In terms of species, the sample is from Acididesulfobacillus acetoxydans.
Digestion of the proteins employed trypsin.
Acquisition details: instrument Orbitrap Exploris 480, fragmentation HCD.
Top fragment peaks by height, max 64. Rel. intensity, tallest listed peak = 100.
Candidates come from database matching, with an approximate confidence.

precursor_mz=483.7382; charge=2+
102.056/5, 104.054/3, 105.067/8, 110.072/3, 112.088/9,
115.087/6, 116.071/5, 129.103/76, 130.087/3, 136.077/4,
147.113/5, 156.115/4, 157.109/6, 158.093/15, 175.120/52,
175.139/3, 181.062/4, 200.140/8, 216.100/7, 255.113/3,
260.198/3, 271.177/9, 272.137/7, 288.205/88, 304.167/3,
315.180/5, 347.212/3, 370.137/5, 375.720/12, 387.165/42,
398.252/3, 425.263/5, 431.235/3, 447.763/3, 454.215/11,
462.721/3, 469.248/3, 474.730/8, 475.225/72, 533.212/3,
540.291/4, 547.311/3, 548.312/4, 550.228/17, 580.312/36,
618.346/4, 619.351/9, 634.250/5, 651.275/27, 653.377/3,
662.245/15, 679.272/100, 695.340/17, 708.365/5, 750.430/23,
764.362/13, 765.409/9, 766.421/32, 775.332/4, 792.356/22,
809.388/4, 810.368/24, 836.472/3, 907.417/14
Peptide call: RDDYELR
Reliability: almost certain
Chemical formula: C40H63N13O15
Backbone bonds with an ion: 6 of 6
Source protein: Phosphoglucomutase (DEACI_2489, A0A8S0X5N7)
Position in protein: 497-503
Organism: Acididesulfobacillus acetoxydans
Precursor neutral mass: 965.462 Da
Fragment annotation: 102.06 immonium E | 112.09 immonium R-NH3 | 136.08 immonium Y | 157.11 y1-H2O | 158.09 y1-NH3 | 175.12 y1 | 255.11 b2-NH3 | 271.18 y2-NH3 | 272.14 b2 | 288.21 y2 | 370.14 b3-NH3 | 387.17 b3 | 474.73 precursor-H2O++ | 475.23 precursor-NH3++ | 550.23 b4 | 580.31 y4 | 651.28 a5 | 662.25 b5-NH3 | 679.27 b5 | 695.34 y5 | 764.36 a6 | 775.33 b6-NH3 | 792.36 b6 | 810.37 y6
Apparently also in the isolation window: SQPLDHIR (2+), giving 216.10 b2 | 425.26 y3 | 540.29 y4 | 653.38 y5 | 750.43 y6